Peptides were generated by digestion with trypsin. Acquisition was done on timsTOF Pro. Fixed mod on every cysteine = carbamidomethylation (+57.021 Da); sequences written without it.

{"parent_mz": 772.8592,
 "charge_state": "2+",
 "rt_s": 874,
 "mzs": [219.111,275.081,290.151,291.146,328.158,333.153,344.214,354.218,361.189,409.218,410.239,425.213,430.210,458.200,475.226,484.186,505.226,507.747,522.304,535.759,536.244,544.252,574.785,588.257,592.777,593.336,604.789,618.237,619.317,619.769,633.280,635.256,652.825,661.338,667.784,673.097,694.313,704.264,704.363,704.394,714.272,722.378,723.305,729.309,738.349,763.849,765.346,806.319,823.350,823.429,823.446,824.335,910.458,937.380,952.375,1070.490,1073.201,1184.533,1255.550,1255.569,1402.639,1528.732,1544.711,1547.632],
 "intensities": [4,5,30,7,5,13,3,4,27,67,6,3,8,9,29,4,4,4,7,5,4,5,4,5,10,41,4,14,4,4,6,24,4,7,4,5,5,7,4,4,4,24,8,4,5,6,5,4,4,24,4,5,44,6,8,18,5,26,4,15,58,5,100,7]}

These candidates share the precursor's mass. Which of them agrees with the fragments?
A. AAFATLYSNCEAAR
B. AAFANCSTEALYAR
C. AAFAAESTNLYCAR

B, i.e. AAFANCSTEALYAR.

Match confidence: firm, 99%
Explained peaks: internal AF = 219.111; internal NC = 275.081; b3 = 290.151; internal FAN = 333.153; b4 = 361.189; y3 = 409.218; b5-NH3 = 458.200; b5 = 475.226; y4 = 522.304; y9++ = 535.759; y10++ = 592.777; y5 = 593.336; b6-NH3 = 618.237; y11-NH3++ = 619.769; b6 = 635.256; y6-H2O = 704.363; y6 = 722.378; parent-H2O++ = 763.849; b8-NH3 = 806.319; b8 = 823.350; y7 = 823.429; y8 = 910.458; b9 = 952.375; y9 = 1070.490; y10 = 1184.533; y11 = 1255.569; y12 = 1402.639; parent = 1544.711